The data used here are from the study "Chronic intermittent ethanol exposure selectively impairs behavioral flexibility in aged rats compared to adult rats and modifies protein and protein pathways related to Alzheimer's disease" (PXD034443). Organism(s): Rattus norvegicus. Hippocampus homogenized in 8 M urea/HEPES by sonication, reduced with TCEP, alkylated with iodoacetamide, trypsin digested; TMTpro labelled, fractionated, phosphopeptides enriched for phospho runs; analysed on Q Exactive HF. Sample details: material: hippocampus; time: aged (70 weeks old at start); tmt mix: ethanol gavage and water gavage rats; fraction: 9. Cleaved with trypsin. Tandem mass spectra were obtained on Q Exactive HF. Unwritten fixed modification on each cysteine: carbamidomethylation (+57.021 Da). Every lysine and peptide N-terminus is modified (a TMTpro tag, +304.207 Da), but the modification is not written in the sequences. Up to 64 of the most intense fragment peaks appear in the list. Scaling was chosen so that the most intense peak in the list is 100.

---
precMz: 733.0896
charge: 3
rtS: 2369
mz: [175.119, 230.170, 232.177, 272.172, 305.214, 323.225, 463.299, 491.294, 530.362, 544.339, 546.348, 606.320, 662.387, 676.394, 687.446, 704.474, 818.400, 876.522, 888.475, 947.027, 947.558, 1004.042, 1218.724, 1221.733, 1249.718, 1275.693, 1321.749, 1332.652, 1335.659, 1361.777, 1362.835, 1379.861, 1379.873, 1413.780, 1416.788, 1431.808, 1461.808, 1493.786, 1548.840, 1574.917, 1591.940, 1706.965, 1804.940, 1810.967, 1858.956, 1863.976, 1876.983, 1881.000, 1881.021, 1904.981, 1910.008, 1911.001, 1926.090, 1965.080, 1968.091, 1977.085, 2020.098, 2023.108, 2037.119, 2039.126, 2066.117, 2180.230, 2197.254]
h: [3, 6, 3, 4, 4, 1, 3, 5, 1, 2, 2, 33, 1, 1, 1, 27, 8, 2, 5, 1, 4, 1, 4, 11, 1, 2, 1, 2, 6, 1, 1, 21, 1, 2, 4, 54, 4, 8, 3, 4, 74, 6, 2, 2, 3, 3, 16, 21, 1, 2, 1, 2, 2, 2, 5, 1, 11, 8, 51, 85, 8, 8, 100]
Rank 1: WDPDKAGDKPR (99%)
Elemental formula: C80[13C]21H160N20[15N]6O27; Calculated mass: 2196.2473 Da; Share of listed intensity explained: 48%; Bond coverage: 8 of 10; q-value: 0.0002; Neutral mass: 2196.247 Da; Residues whose order the peaks leave open: P3-D4, G7-D8
Peak labels:
175.119 y1
272.172 y2
305.214 tag ion
463.299 a1
491.294 b1
606.320 b2
676.394 internal DKAG
687.446 y3-NH3
704.474 y3
818.400 b4
876.522 y5
888.475 internal PDKAGD
947.558 y6
1321.749 b6
1362.835 y7-NH3
1379.861 y7
1493.786 b8
1574.917 y9-NH3
1591.940 y9
1706.965 y10
1926.090 b9
2197.254 parent